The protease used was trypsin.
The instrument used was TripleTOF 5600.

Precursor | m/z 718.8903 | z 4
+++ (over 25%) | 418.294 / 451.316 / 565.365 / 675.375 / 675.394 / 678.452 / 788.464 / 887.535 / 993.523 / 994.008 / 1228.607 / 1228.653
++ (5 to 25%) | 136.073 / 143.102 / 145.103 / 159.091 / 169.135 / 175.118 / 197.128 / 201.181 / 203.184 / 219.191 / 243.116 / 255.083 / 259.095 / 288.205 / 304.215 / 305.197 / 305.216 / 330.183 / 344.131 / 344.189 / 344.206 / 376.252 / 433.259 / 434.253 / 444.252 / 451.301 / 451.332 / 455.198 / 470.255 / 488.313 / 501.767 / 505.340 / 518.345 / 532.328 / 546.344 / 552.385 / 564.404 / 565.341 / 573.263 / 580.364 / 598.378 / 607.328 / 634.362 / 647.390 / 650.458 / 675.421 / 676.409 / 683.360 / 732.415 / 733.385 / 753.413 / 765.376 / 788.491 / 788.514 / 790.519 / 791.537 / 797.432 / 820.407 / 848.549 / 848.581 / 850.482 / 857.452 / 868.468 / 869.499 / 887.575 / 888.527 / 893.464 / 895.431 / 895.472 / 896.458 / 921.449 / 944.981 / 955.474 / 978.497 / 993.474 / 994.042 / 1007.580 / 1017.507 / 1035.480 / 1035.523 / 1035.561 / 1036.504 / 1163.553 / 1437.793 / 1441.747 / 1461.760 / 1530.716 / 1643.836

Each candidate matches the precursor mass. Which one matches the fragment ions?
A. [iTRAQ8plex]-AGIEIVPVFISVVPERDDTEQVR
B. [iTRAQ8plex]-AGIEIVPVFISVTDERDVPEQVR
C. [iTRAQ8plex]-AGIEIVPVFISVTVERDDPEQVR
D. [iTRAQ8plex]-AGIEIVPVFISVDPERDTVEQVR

D
Series b and y, matched ions: 11 for A, 11 for B, 11 for C and 13 for D.

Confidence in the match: 99%
Ion assignments:
175.118 y(1)
376.252 b(1)
501.767 y(8)²⁺
546.344 b(3)
675.394 b(4)
733.385 y(19)³⁺
765.376 y(13)²⁺
788.491 b(5)
887.535 b(6)
895.472 y(15)²⁺
944.981 y(16)²⁺
993.523 y(17)²⁺
1228.607 y(10)